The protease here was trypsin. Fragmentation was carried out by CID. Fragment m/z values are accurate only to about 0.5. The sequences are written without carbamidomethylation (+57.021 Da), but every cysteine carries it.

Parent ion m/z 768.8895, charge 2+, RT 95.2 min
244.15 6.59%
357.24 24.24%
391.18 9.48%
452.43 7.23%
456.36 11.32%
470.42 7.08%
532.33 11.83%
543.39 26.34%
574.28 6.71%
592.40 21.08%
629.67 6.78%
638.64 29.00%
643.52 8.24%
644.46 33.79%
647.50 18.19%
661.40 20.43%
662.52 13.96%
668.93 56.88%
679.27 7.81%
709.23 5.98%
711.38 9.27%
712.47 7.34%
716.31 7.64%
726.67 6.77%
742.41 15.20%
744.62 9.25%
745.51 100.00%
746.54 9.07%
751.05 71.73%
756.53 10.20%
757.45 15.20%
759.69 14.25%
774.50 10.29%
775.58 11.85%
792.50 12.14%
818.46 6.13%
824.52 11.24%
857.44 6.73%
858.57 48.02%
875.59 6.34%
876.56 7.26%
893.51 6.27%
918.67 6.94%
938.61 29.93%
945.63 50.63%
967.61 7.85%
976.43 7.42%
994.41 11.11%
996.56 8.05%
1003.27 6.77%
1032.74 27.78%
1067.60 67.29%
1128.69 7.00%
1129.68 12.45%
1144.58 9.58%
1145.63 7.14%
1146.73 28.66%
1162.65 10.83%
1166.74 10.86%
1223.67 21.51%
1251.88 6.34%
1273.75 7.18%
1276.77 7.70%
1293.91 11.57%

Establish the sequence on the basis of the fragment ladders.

The 2+ precursor ion, m/z 768.8895, has neutral mass 1535.764 Da.

y series from the C-terminal end, starting value H2O + H+ (19.018):
y(n) 357.24: +338.22 = an open gap
y(n) 456.36: +99.12 = V
y(n) 543.39: +87.03 = S
y(n) 644.46: +101.07 = T
y(n) 745.51: +101.05 = T
y(n) 858.57: +113.06 = L/I
y(n) 945.63: +87.06 = S
y(n) 1032.74: +87.11 = S
y(n) 1146.73: +113.99 = N
What is left from the last y ion to MH+: 390.04 = an open gap

b ladder (N-terminus first), start = proton (1.007):
b2 244.15: +243.14 = a mass that would fit D + K/Q, or E + N, or G + W, or R + S
b3 391.18: +147.03 = F
b5 592.40: +201.22 = a mass that would fit N + S
b6 679.27: +86.87 = S
b7 792.50: +113.23 = L/I
b8 893.51: +101.01 = T
b9 994.41: +100.90 = T
b(n) 1251.88: +257.47 = a mass that would fit A + W, or C(+57.02) + P, or E + K/Q, or R + T
End of the b ladder to MH+ - H2O: 266.88 = an open gap

The complement of y 357.24 lies 71.34 from b 1251.88: A

These steps get as far as (243.14 Da)FNSSLTTSVA(266.88 Da), leaving the gaps open. I and L are not distinguished.

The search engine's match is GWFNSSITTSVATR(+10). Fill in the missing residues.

GW weighs 243.101, for the gap of 243.14.
TR(+10) weighs 267.157, for the gap of 266.88.
Total: 1535.761 Da calculated, 1535.764 Da from the precursor.

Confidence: 0.99
What each peak is:
mz,ion
244.15,b2
357.24,y3
391.18,b3
456.36,y4
543.39,y5
574.28,b5-H2O
592.40,b5
644.46,y6
647.50,y12++
661.40,b6-H2O
679.27,b6
745.51,y7
746.54,y7 M+1
774.50,b7-H2O
792.50,b7
858.57,y8
875.59,b8-H2O
876.56,b8-NH3
893.51,b8
945.63,y9
976.43,b9-H2O
994.41,b9
1032.74,y10
1128.69,y11-H2O
1129.68,y11-NH3
1146.73,y11
1162.65,b11-H2O
1223.67,a12
1251.88,b12
1276.77,y12-NH3